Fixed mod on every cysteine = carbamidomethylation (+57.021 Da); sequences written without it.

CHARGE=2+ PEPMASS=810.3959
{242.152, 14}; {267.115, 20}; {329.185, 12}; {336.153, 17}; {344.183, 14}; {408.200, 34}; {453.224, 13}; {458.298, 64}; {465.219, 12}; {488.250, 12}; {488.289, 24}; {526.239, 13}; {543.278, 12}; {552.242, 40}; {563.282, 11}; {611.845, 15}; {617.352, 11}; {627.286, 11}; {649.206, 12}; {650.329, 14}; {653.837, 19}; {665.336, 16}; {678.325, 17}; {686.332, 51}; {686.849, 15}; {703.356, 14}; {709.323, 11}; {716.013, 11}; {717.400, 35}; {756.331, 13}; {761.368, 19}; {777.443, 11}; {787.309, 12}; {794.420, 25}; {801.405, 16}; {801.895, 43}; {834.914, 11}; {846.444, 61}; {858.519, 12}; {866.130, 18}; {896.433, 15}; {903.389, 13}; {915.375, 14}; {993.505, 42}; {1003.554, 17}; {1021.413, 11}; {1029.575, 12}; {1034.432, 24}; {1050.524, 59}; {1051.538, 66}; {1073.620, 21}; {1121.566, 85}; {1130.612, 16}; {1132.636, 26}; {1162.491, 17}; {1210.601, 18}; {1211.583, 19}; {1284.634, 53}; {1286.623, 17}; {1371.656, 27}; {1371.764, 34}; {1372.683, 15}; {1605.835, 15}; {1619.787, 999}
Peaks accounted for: 336.153 b3 | 458.298 y3 | 488.250 y7-H2O++ | 552.242 b5-H2O | 627.286 b6 | 686.332 y11++ | 717.400 y5 | 756.331 b7-H2O | 801.895 parent-NH3++ | 846.444 y6 | 903.389 b8 | 993.505 y7 | 1034.432 b9 | 1050.524 y8 | 1121.566 y9 | 1162.491 b10 | 1284.634 y10 | 1371.656 y11 | 1619.787 parent
Best hit: TFSYAGFEMQPK(+86.04)K
Certainty: fair
Alternatives: TFSYAGFEMQPKK(+86.04) [speculative]
Measured neutral mass: 1618.777 Da

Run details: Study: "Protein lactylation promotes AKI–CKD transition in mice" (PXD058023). Source organism: Mus musculus. Enzyme: trypsin. The peptides were measured on timsTOF Pro. Multiply charged fragments may be listed at their singly charged m/z, since the data were charge-deconvoluted.